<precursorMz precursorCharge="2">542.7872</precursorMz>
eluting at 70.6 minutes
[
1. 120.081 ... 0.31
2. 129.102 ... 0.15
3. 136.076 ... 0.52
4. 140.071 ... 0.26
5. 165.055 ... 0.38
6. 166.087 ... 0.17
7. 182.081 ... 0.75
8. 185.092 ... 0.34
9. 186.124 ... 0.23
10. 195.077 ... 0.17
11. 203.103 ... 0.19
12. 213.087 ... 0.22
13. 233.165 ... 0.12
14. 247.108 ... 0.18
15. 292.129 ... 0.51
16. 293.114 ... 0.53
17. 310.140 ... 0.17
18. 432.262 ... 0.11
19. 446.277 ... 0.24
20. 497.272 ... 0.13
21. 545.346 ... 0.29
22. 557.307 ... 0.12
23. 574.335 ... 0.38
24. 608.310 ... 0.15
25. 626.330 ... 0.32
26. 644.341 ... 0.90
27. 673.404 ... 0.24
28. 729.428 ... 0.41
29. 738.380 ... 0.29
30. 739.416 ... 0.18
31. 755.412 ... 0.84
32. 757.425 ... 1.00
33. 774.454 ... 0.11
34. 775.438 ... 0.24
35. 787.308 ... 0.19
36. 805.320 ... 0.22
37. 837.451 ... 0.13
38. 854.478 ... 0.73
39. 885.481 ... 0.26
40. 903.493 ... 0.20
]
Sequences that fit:
1. ETVGKFIQY	high
Explained intensity: 66%
From protein: Glycerol-3-phosphate acyltransferase 1, mitochondrial (GPAM, Q9HCL2)
Organism: Homo sapiens
Order not fixed by the main ion series: E1-T2, G4-I7
Assigned peaks:
[
1. 120.081 ... 0.31 imm F
2. 129.102 ... 0.15 unassigned
3. 136.076 ... 0.52 imm Y
4. 140.071 ... 0.26 unassigned
5. 165.055 ... 0.38 unassigned
6. 166.087 ... 0.17 unassigned
7. 182.081 ... 0.75 y1
8. 185.092 ... 0.34 unassigned
9. 186.124 ... 0.23 internal-GK
10. 195.077 ... 0.17 unassigned
11. 203.103 ... 0.19 a2
12. 213.087 ... 0.22 b2-H2O
13. 233.165 ... 0.12 unassigned
14. 247.108 ... 0.18 unassigned
15. 292.129 ... 0.51 y2-H2O
16. 293.114 ... 0.53 y2-NH3
17. 310.140 ... 0.17 y2
18. 432.262 ... 0.11 internal-VGKF
19. 446.277 ... 0.24 internal-GKFI
20. 497.272 ... 0.13 b5-H2O
21. 545.346 ... 0.29 unassigned
22. 557.307 ... 0.12 unassigned
23. 574.335 ... 0.38 unassigned
24. 608.310 ... 0.15 unassigned
25. 626.330 ... 0.32 unassigned
26. 644.341 ... 0.90 b6-H2O
27. 673.404 ... 0.24 unassigned
28. 729.428 ... 0.41 unassigned
29. 738.380 ... 0.29 y6-NH3
30. 739.416 ... 0.18 unassigned
31. 755.412 ... 0.84 y6
32. 757.425 ... 1.00 b7-H2O
33. 774.454 ... 0.11 unassigned
34. 775.438 ... 0.24 b7
35. 787.308 ... 0.19 unassigned
36. 805.320 ... 0.22 unassigned
37. 837.451 ... 0.13 y7-NH3
38. 854.478 ... 0.73 y7
39. 885.481 ... 0.26 b8-H2O
40. 903.493 ... 0.20 b8
]

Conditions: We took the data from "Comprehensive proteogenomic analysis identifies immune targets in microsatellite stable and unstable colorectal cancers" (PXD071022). The sample under study is from Homo sapiens. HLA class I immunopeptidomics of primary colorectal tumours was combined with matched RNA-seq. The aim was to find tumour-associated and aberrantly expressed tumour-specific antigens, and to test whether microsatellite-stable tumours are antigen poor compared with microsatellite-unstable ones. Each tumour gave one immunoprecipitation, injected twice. Conditions of this sample: material: primary tumor tissue (colon); clinical group: colorectal adenocarcinoma; extract: HLA class I peptides (W6/32 immunoprecipitation). The peptides were analyzed without enzymatic digestion. Instrument used: Orbitrap Ascend.